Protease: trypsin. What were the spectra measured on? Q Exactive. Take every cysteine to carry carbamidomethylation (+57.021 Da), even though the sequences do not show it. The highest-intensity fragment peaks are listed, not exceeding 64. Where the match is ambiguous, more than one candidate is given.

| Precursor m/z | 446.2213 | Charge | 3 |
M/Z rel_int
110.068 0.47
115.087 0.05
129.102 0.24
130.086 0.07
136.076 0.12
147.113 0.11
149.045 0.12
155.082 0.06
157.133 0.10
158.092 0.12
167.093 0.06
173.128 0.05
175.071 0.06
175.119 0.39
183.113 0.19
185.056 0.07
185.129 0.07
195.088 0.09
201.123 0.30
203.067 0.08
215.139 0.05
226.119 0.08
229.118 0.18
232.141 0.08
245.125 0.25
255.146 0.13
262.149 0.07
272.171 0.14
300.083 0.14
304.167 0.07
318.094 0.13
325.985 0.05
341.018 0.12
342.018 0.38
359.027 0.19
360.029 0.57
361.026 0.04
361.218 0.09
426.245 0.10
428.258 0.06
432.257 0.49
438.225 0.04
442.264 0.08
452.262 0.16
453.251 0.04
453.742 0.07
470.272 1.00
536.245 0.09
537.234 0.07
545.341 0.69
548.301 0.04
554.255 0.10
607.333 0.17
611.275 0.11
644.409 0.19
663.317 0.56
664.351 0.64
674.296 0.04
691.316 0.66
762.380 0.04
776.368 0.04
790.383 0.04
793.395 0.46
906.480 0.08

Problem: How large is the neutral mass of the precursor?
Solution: Evaluating 3 × (m/z − 1.00728) gives 1335.642 Da.

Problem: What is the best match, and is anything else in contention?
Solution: LDSDLEGHPTPR
Chance of being right: 99%
Alternatives: none

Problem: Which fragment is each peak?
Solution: 158.092: y(1)-NH3; 175.119: y(1); 201.123: a(2); 229.118: b(2); 255.146: y(2)-NH3; 272.171: y(2); 300.083: int. DSD-H2O; 304.167: y(5)++; 318.094: int. DSD; 452.262: y(4)-H2O; 453.742: y(8)++; 470.272: y(4); 607.333: y(5); 664.351: y(6); 776.368: y(7)-NH3; 793.395: y(7); 906.480: y(8)

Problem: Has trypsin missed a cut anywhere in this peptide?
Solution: There are none.

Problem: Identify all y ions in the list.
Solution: y1, y2, y4, y5, y6, y7 and y8.

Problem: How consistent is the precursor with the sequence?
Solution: The deviation from the calculated m/z of 446.2212 is +0.1 ppm.

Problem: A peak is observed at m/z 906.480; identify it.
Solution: Peak at m/z 906.480, assigned y(8): the last 8 residues (LEGHPTPR), charge 1+.